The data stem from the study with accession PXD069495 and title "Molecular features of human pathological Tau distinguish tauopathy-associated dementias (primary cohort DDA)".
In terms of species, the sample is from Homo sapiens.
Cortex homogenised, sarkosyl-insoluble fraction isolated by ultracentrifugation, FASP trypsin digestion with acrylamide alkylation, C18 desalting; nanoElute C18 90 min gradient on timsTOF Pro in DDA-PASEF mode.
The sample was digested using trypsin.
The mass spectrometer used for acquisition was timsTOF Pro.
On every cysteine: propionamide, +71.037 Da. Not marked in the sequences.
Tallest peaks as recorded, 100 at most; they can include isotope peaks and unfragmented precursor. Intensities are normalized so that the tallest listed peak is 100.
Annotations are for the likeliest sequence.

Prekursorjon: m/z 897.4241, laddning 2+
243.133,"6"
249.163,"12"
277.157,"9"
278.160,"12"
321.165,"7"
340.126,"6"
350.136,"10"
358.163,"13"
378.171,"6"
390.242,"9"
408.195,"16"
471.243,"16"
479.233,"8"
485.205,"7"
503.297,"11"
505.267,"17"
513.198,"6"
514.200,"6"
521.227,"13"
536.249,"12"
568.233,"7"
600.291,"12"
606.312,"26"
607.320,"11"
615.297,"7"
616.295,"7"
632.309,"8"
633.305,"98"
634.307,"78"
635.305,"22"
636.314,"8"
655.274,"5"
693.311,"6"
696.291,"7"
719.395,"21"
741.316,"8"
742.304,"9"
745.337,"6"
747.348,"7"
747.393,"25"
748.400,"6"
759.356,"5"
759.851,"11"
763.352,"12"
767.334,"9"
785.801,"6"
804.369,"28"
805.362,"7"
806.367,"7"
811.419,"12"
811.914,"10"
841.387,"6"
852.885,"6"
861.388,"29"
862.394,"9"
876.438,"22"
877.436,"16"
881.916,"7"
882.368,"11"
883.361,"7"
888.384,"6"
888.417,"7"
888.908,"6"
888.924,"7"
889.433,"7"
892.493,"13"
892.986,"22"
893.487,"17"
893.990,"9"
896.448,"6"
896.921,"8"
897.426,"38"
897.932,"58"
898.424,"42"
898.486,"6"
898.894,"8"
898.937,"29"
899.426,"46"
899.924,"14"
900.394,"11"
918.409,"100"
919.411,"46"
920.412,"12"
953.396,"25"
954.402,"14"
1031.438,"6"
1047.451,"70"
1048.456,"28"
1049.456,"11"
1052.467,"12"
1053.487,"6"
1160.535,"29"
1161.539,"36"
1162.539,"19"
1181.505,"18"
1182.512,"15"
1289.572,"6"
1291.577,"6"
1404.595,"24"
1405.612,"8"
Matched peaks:
321.17: y2+ +CK
408.20: y3+ +S
479.23: y4+ +A
536.25: y5+ +G
633.31: y6+ +P
747.35: y7+ +N
804.37: y8+ +G
861.39: y9+ +G
918.41: y10+ +G
1047.45: y11+ +E
1160.54: y12+ +L
1289.57: y13+ +E
1404.60: y14+ +D
759.36: y15++ +L
277.16: b2+ +LY
390.24: b3+ +L
505.27: b4+ +D
747.39: b6+ +EL
876.44: b7+ +E
1161.54: b11+
615.30: y6-H2O+
900.39: y10-H2O+
616.30: b5-H2O+
249.16: a2+
719.40: a6+
888.42: precursor-H2O++
897.43: precursor++
243.13: internal EL
358.16: internal LDE
471.24: internal LDEL
521.23: internal YLDE
634.31: y6+ M+1
635.31: y6+ M+2
636.31: y6+ M+3
748.40: b6+ M+1
862.39: y9+ M+1
877.44: b7+ M+1
888.92: precursor-H2O++ M+1
889.43: precursor-H2O++ M+2
897.93: precursor++ M+1
919.41: y10+ M+1
920.41: y10+ M+2
1048.46: y11+ M+1
1049.46: y11+ M+2
1162.54: b11+ M+1
Rank 1: LYLDELEGGGNPGASCK (confidence 0.99)
Theoretical neutral mass: 1792.8302 Da
Explained intensity: 63%
Bond coverage: 14 of 16
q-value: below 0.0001
Neutral mass: 1792.834 Da
Stretches of unproven order: L1-Y2, C16-K17